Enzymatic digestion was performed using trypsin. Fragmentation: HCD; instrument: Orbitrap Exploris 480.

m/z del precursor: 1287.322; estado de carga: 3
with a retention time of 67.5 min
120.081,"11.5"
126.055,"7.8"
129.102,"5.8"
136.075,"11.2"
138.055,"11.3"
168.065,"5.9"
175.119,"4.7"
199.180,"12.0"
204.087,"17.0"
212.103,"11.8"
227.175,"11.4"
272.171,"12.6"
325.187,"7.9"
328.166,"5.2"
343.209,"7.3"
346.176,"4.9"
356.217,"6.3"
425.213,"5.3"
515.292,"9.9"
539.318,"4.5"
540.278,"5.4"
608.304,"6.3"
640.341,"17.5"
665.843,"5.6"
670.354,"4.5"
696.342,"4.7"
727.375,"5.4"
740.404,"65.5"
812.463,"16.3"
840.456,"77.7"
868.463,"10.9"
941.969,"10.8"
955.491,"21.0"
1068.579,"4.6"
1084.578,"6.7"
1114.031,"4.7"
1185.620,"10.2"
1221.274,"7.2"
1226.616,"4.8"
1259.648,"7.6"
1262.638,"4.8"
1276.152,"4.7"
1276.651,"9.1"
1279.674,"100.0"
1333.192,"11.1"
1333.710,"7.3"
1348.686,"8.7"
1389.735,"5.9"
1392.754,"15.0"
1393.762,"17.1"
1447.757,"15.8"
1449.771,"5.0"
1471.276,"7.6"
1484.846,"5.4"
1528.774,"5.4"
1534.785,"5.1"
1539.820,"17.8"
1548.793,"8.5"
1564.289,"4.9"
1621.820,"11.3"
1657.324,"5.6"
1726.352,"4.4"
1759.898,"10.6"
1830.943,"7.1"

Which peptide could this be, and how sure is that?
RAIEAEGIPFTYVSSNFFAGYFLPNLSQPGATAAPR (almost certain, 99%)

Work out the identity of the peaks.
{"120.081": "imm. F", "136.075": "imm. Y", "175.119": "y1+", "212.103": "int. PN", "272.171": "y2+", "325.187": "int. LPN", "328.166": "int. PFT-H2O", "343.209": "y3+", "346.176": "int. PFT", "515.292": "y5+", "540.278": "int. PNLSQ", "608.304": "int. PFTYV", "640.341": "y13++", "665.843": "b12-H2O++", "670.354": "b6+", "727.375": "b7+", "740.404": "y8+", "812.463": "a8+", "840.456": "b8+", "868.463": "y9+", "941.969": "b17++", "955.491": "y10+", "1068.579": "y11+", "1084.578": "b10+", "1185.620": "b11+", "1262.638": "y13-NH3+", "1279.674": "y13+", "1348.686": "b12+", "1392.754": "y14+", "1393.762": "y14+ iso1", "1447.757": "b13+", "1534.785": "b14+", "1539.820": "y15+", "1621.820": "b15+", "1759.898": "y17+", "1830.943": "y18+"}

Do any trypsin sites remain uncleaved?
1; cleavage was missed after R1.

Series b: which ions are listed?
b6, b7, b8, b10, b11, b12, b13, b14, b15 and b17.

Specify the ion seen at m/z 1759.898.
The m/z 1759.898 peak is y17+, meaning the last 17 residues (GYFLPNLSQPGATAAPR), charge 1+.

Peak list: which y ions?
y1, y2, y3, y5, y8, y9, y10, y11, y13, y14, y15, y17 and y18.